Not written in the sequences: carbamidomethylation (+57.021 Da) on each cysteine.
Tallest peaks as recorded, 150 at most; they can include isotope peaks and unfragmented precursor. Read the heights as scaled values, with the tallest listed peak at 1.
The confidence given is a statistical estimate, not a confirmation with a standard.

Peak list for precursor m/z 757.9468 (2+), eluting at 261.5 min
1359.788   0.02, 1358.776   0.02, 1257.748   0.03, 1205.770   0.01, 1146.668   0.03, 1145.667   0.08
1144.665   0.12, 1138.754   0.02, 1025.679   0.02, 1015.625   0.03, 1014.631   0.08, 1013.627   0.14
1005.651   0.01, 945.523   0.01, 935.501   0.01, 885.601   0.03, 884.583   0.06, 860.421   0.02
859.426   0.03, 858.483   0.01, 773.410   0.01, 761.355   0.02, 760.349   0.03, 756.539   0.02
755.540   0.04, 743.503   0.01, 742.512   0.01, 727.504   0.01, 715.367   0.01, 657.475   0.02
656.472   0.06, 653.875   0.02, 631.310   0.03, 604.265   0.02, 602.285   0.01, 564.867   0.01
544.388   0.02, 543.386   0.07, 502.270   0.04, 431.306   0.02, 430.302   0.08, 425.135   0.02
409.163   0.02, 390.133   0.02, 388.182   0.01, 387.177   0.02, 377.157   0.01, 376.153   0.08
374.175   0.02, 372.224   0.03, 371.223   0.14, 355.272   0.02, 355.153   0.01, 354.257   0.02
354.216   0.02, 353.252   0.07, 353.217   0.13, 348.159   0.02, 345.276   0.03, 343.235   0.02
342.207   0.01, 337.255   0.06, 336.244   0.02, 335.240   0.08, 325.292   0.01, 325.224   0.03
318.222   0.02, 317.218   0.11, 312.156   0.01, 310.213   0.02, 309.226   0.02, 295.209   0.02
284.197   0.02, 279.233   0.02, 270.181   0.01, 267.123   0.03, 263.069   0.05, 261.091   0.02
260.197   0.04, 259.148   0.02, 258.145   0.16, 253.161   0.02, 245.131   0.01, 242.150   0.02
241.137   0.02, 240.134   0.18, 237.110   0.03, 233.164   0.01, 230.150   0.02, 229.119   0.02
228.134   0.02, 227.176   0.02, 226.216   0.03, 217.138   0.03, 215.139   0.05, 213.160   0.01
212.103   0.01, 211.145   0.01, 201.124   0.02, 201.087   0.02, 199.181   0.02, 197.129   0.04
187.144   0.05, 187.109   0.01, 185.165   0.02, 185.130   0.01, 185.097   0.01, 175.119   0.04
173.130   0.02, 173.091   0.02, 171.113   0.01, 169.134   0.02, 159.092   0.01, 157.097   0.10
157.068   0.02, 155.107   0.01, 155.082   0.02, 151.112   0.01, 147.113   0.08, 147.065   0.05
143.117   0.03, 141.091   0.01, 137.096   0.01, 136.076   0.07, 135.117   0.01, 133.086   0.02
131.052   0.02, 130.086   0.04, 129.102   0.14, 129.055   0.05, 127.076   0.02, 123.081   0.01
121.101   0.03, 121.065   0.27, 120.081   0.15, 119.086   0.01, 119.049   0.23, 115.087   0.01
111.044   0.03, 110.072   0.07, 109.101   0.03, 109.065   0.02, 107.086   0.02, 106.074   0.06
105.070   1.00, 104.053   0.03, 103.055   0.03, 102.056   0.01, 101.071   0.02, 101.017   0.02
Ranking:
1) (carb)-LTLMEEVLLLGLK (0.99)
Calculated mass: 1513.8790 Da; Precursor error: +0.1 ppm; Intensity explained: 33%; Observed mass: 1513.879 Da; Order taken from the database: none
Annotation:
| m/z | ion |
|---|---|
| 147.113 | y1 |
| 260.197 | y2 |
| 317.218 | y3 |
| 430.302 | y4 |
| 543.386 | y5 |
| 656.472 | y6 |
| 755.540 | y7 |
| 884.583 | y8 |
| 1013.627 | y9 |
| 1144.665 | y10 |
| 1257.748 | y11 |
| 157.097 | b1 |
| 258.145 | b2 |
| 502.270 | b4 |
| 631.310 | b5 |
| 760.349 | b6 |
| 859.426 | b7 |
| 130.086 | y1-NH3 |
| 240.134 | b2-H2O |
| 353.217 | b3-H2O |
| 129.102 | a1 |
| 230.150 | a2 |
| 343.235 | a3 |
| 284.197 | internal LLG |
| 374.175 | internal LME |
| 390.133 | internal MEE |
| 102.056 | imm E |
| 104.053 | imm M |
| 241.137 | b2-H2O iso1 |
| 259.148 | b2 iso1 |
| 318.222 | y3 iso1 |
| 431.306 | y4 iso1 |
| 544.388 | y5 iso1 |
| 657.475 | y6 iso1 |
| 756.539 | y7 iso1 |
| 761.355 | b6 iso1 |
| 1014.631 | y9 iso1 |
| 1145.667 | y10 iso1 |
| 1146.668 | y10 iso2 |

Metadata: Organism(s): Homo sapiens. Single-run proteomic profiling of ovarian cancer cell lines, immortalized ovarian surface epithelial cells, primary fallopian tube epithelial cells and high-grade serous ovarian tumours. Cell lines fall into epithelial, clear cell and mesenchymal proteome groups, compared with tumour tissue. The sample: material: cell line; strain: SNU119. Digest: trypsin. Method used for fragmentation: HCD.